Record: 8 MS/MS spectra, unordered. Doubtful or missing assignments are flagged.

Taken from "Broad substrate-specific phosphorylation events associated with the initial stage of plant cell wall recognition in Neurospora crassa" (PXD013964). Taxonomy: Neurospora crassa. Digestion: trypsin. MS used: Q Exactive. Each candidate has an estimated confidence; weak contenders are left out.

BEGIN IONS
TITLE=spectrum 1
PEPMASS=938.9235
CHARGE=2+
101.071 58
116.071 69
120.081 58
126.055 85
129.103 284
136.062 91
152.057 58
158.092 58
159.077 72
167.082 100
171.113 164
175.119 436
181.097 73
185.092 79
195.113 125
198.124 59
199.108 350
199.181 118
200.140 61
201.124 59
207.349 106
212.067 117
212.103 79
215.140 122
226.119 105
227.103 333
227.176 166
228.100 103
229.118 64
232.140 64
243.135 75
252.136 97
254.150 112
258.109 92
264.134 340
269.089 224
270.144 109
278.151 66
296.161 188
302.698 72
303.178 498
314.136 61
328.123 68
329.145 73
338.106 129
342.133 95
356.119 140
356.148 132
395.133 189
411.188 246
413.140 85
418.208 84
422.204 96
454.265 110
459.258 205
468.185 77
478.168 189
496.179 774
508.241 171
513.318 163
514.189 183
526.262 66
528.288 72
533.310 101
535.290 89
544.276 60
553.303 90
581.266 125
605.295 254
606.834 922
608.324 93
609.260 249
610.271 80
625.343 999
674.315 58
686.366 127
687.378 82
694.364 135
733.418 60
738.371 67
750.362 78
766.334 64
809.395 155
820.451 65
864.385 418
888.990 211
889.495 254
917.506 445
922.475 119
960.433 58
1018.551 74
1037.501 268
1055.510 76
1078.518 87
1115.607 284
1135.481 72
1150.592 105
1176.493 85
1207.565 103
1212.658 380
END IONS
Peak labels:
* 175.119 = y1
* 303.178 = y2
* 418.208 = y3
* 864.385 = y7
* 1078.518 = y9
* 1207.565 = y10
* 158.092 = y1-NH3
* 270.144 = b3-H2O
* 101.071 = imm. Q
Candidate sequences:
- TSVS(+79.97)TIETLPAYDDQR with an M+1 precursor: less likely
- TSVST(+79.97)IETLPAYDDQR with an M+1 precursor: less likely
- TS(+79.97)VSTIETLPAYDDQR with an M+1 precursor: less likely
- T(+79.97)SVSTIETLPAYDDQR with an M+1 precursor: less likely
The site of the modification is ambiguous.

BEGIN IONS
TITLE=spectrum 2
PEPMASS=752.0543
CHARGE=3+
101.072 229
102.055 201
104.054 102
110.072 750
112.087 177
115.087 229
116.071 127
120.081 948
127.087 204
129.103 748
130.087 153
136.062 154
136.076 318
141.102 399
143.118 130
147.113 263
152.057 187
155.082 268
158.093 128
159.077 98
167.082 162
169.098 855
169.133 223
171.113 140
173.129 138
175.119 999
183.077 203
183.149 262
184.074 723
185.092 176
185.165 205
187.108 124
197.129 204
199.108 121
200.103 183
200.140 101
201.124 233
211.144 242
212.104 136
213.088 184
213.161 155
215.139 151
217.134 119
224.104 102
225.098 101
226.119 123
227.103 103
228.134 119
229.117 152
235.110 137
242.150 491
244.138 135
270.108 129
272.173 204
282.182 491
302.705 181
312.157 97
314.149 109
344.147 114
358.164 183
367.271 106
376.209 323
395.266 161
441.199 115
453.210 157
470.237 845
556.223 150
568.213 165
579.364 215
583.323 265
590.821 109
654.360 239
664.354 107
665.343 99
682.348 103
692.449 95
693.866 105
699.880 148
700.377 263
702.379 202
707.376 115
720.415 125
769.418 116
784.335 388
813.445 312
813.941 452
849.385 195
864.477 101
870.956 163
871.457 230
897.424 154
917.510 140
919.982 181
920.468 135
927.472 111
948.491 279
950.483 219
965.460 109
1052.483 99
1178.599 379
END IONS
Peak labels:
* 175.119 = y1
* 568.213 = y4
* 849.385 = y7
* 211.144 = b2
* 282.182 = b3
* 395.266 = b4
* 950.483 = b9
* 1178.599 = b11
* 158.093 = y1-NH3
* 244.138 = y2-H3PO4
* 470.237 = y4-H3PO4
* 583.323 = y5-H3PO4
* 654.360 = y6-H3PO4
* 376.209 = y7-H3PO4++
* 183.149 = a2
* 367.271 = a4
* 312.157 = int PVD
* 344.147 = int VDE
* 358.164 = int EDL
* 441.199 = int PVDE
* 556.223 = int PVDED
* 102.055 = imm. E
* 112.087 = imm. R-NH3
Candidate sequences:
- LPALPVDEDLDILPALPES(+79.97)R with an M+1 precursor: almost certain
Elemental formula: C98H162N23O35P
Stretches of unproven order: L1-P2, P5-D9, L10-D11, P14-L16, P17-S19

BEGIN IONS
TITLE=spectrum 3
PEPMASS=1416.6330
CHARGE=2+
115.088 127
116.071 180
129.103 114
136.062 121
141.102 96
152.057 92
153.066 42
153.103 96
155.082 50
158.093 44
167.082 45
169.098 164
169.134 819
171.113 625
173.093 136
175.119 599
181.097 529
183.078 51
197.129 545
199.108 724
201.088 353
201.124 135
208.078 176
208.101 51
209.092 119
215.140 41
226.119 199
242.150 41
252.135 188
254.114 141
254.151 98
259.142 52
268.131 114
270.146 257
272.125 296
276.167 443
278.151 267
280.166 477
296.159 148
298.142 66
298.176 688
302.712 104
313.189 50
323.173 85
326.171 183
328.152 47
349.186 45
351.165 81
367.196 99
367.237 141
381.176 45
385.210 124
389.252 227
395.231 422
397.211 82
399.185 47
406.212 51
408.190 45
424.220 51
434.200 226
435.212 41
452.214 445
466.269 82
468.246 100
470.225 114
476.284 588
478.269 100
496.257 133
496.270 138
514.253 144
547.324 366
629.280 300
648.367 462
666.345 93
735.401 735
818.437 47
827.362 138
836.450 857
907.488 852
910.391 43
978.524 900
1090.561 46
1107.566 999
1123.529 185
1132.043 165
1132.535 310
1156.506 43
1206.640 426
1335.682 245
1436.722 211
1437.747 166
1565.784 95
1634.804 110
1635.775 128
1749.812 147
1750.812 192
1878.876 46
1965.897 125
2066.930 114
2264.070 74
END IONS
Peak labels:
* 175.119 = y1
* 276.167 = y2
* 389.252 = y3
* 476.284 = y4
* 547.324 = y5
* 648.367 = y6
* 735.401 = y7
* 836.450 = y8
* 907.488 = y9
* 978.524 = y10
* 1107.566 = y11
* 1206.640 = y12
* 1335.682 = y13
* 1436.722 = y14
* 1565.784 = y15
* 201.088 = b2
* 272.125 = b3
* 470.225 = b5
* 666.345 = b7
* 158.093 = y1-NH3
* 259.142 = y2-NH3
* 818.437 = y8-H2O
* 1634.804 = y16-H3PO4
* 1749.812 = y17-H3PO4
* 1878.876 = y18-H3PO4
* 1965.897 = y19-H3PO4
* 2066.930 = y20-H3PO4
* 1132.043 = y22-H3PO4++
* 183.078 = b2-H2O
* 254.114 = b3-H2O
* 351.165 = b4-H2O
* 452.214 = b5-H2O
* 173.093 = a2
* 141.102 = int AP-CO
* 169.098 = int AP
* 169.134 = int PV-CO
* 171.113 = int PT-CO
* 181.097 = int PT-H2O
* 197.129 = int PV
* 199.108 = int PT
* 201.124 = int VT
* 215.140 = int LT
* 252.135 = int APT-H2O
* 270.146 = int APT
* 278.151 = int PTP-H2O
* 280.166 = int TPV-H2O
* 296.159 = int PTP
* 298.176 = int TPV
* 367.196 = int APTP
* 385.210 = int PVTS
* 395.231 = int PTPV
* 514.253 = int PVTSE
* 629.280 = int PVTSED
* 1132.535 = y22-H3PO4++ isotope
* 1750.812 = y17-H3PO4 isotope
Candidate sequences:
- EAAPTPVTSEDS(+79.97)ETEVEAATSTASLTR with an M+2 precursor: highly likely
- EAAPTPVTS(+79.97)EDSETEVEAATSTASLTR with an M+2 precursor: less likely
The site of the modification is ambiguous.
Elemental formula: C112H185N30O53P
Stretches of unproven order: E1-A2, P4-T5, P6-V7, T8-S12

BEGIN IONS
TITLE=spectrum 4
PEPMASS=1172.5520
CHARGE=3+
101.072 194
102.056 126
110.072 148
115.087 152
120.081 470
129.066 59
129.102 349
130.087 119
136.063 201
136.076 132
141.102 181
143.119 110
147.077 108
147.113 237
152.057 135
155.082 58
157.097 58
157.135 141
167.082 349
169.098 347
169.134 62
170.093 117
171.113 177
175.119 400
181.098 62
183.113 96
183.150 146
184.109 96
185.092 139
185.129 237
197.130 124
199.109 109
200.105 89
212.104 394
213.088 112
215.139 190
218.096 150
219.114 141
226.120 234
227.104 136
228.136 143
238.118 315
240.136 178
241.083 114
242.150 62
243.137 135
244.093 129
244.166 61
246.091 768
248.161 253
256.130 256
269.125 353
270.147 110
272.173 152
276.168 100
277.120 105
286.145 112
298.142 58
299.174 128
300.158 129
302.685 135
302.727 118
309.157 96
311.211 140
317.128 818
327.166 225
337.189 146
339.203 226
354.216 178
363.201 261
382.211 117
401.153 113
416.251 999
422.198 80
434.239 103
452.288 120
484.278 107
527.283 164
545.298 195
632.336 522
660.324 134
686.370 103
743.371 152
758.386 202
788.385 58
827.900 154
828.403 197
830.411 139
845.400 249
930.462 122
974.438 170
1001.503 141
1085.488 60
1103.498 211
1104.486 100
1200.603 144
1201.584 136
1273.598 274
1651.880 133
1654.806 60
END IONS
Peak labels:
* 147.113 = y1
* 248.161 = y2
* 416.251 = y4
* 545.298 = y5
* 660.324 = y6
* 788.385 = y8
* 845.400 = y9
* 974.438 = y10
* 1103.498 = y11
* 1273.598 = y13
* 1654.806 = y17
* 827.900 = y17++
* 185.129 = b2
* 484.278 = b5
* 129.102 = y1-H2O
* 130.087 = y1-NH3
* 527.283 = y5-H2O
* 1085.488 = y11-H2O
* 157.135 = a2
* 228.136 = int GLG
* 238.118 = int PSA-H2O
* 240.136 = int AAP
* 244.093 = int EGG
* 256.130 = int PSA
* 269.125 = int PNG
* 270.147 = int PAT
* 298.142 = int EPA
* 300.158 = int LGE
* 327.166 = int PSAA
* 382.211 = int PNGL
* 101.072 = imm. Q
* 102.056 = imm. E
* 828.403 = y17++ isotope
Candidate sequences:
- ALLGEVEGLS(+79.97)LEDQPSAAPNGLGLEEGGADEPATK with an M+1 precursor: more likely than not
- ALLGEVEGLSLEDQPS(+79.97)AAPNGLGLEEGGADEPATK with an M+1 precursor: less likely
The site of the modification is ambiguous.

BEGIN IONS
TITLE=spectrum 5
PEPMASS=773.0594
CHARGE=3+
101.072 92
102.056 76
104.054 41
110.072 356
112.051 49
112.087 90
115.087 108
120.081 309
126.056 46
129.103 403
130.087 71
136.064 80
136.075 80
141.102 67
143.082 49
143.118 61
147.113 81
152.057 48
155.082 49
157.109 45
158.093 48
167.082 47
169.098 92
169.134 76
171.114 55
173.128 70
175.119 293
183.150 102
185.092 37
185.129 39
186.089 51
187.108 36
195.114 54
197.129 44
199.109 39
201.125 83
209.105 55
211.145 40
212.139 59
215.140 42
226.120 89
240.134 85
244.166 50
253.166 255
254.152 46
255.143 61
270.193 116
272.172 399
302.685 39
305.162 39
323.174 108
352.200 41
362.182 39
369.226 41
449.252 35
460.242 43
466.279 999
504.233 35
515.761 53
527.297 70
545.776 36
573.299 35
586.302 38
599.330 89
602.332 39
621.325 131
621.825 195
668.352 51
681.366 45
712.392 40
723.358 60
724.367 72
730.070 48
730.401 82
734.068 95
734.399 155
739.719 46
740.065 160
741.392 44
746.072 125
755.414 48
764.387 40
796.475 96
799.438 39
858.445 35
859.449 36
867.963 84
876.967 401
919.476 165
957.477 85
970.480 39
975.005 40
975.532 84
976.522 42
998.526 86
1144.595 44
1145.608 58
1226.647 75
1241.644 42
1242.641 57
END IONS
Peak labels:
* 175.119 = y1
* 272.172 = y2
* 369.226 = y3
* 466.279 = y4
* 545.776 = y9++
* 270.193 = b2
* 796.475 = b7
* 998.526 = b9
* 1226.647 = b11
* 157.109 = y1-H2O
* 158.093 = y1-NH3
* 255.143 = y2-NH3
* 352.200 = y3-NH3
* 449.252 = y4-NH3
* 668.352 = y12-H3PO4++
* 975.005 = y18-H3PO4++
* 253.166 = b2-NH3
* 876.967 = b16-H3PO4++
* 740.065 = precursor-H3PO4+++
* 112.087 = imm. R-NH3
Candidate sequences:
- IRPSKVDSDLDSIRST(+79.97)PPPR with an M+1 precursor: more likely than not
- IRPSKVDSDLDSIRS(+79.97)TPPPR with an M+1 precursor: less likely
The site of the modification is ambiguous.

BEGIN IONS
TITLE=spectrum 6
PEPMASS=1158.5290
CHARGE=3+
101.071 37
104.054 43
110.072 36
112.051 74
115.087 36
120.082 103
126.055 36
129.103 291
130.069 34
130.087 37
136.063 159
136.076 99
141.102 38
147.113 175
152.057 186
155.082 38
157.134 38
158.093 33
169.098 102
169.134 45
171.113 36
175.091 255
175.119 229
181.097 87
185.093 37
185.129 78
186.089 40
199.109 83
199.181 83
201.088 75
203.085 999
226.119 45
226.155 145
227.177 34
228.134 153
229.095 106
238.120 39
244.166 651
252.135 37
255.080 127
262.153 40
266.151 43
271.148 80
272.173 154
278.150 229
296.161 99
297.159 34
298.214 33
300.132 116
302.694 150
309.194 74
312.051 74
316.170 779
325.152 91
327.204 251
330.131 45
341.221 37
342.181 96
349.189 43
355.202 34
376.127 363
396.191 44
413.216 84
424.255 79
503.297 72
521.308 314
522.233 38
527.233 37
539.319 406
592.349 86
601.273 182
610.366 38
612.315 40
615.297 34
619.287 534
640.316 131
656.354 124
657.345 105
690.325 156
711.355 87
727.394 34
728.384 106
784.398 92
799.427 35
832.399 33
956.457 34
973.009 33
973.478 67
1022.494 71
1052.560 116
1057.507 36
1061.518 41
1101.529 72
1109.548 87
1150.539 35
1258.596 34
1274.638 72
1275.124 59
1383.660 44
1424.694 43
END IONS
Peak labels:
* 147.113 = y1
* 244.166 = y2
* 522.233 = y4
* 619.287 = y5
* 690.325 = y6
* 203.085 = b2
* 316.170 = b3
* 657.345 = b6
* 728.384 = b7
* 129.103 = y1-H2O
* 130.087 = y1-NH3
* 226.155 = y2-H2O
* 327.204 = y3-H3PO4
* 424.255 = y4-H3PO4
* 521.308 = y5-H3PO4
* 601.273 = y5-H2O
* 592.349 = y6-H3PO4
* 973.478 = y18-H3PO4++
* 640.316 = b6-NH3
* 711.355 = b7-NH3
* 956.457 = b20-NH3++
* 175.091 = a2
* 141.102 = int AP-CO
* 157.134 = int AI-CO
* 158.093 = int NA-CO
* 169.098 = int AP
* 171.113 = int VA
* 185.093 = int SP
* 185.129 = int AI
* 186.089 = int NA
* 199.181 = int IL-CO
* 227.177 = int IL
* 228.134 = int LN
* 229.095 = int NN
* 266.151 = int APP
* 298.214 = int AIL
* 300.132 = int NNA
* 341.221 = int ILN
* 342.181 = int LNN
* 376.127 = int PPT(+79.97)
* 413.216 = int LNNA
* 104.054 = imm. M
Candidate sequences:
- MAILNNASGSVDASPSVSRAS(+79.97)TEEVEVAPPT(+79.97)PK with an M+2 precursor: less likely
- MAILNNASGSVDASPS(+79.97)VSRASTEEVEVAPPT(+79.97)PK with an M+2 precursor: less likely
- MAILNNASGSVDASPSVSRAST(+79.97)EEVEVAPPT(+79.97)PK with an M+2 precursor: less likely
- MAILNNASGSVDAS(+79.97)PSVSRASTEEVEVAPPT(+79.97)PK with an M+2 precursor: less likely
The site of the modification is ambiguous.

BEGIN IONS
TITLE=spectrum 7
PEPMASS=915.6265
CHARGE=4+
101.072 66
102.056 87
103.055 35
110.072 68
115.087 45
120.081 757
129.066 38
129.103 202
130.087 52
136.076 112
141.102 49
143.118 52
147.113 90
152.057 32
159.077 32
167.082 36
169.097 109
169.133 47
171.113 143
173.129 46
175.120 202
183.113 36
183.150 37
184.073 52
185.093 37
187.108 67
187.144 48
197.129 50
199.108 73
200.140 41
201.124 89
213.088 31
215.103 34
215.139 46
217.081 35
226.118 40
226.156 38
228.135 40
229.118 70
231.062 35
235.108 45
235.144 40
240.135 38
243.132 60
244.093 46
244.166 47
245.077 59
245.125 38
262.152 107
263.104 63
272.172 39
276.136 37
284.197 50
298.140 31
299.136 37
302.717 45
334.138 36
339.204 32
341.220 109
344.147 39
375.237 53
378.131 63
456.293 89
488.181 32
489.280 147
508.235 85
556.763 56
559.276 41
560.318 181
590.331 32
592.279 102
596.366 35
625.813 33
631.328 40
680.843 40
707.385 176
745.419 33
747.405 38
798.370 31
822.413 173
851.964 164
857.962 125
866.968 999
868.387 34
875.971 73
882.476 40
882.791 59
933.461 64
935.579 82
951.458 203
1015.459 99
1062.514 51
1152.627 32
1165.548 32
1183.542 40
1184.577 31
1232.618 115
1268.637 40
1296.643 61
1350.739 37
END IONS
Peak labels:
* 175.120 = y1
* 262.152 = y2
* 375.237 = y3
* 489.280 = y4
* 560.318 = y5
* 707.385 = y6
* 822.413 = y7
* 951.458 = y8
* 1165.548 = y10
* 129.066 = b2
* 276.136 = b3
* 245.125 = y2-NH3
* 488.181 = b5-H2O
* 101.072 = a2
* 344.147 = int DDL
* 378.131 = int FDD
* 102.056 = imm. E
* 120.081 = imm. F
Candidate sequences:
- GAFDDLDDEFADLEDAKEGSS(+79.97)ADDVEDFANISR with an M+1 precursor: about even
- GAFDDLDDEFADLEDAKEGS(+79.97)SADDVEDFANISR with an M+1 precursor: about even
The site of the modification is ambiguous.

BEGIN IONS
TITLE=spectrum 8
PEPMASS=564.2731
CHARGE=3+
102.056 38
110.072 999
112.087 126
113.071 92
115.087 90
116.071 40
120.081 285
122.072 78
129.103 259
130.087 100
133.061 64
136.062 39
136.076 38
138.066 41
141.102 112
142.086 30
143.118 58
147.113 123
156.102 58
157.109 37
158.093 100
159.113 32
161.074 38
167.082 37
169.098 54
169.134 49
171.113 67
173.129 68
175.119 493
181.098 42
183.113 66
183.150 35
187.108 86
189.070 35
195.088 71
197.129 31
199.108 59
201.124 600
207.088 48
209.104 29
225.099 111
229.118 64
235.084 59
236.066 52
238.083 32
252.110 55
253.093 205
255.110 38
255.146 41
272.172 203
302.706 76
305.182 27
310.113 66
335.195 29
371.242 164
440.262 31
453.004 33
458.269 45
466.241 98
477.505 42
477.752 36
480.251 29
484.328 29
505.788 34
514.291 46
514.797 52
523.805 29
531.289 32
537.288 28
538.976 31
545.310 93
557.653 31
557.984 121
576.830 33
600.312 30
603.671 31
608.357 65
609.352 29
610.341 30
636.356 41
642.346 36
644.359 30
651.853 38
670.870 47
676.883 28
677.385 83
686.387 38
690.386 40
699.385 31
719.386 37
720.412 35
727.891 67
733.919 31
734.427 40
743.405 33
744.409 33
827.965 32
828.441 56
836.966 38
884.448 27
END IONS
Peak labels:
* 175.119 = y1
* 458.269 = y4
* 636.356 = y12++
* 252.110 = b2
* 157.109 = y1-H2O
* 158.093 = y1-NH3
* 440.262 = y4-H2O
* 828.441 = y8-NH3
* 670.870 = y13-H3PO4++
* 727.891 = y14-H3PO4++
* 235.084 = b2-NH3
* 531.289 = precursor-H3PO4+++
* 102.056 = imm. E
* 110.072 = imm. H
* 112.087 = imm. R-NH3
Candidate sequences:
- HNS(+79.97)AELLSSGRPVSR with an M+1 precursor: about even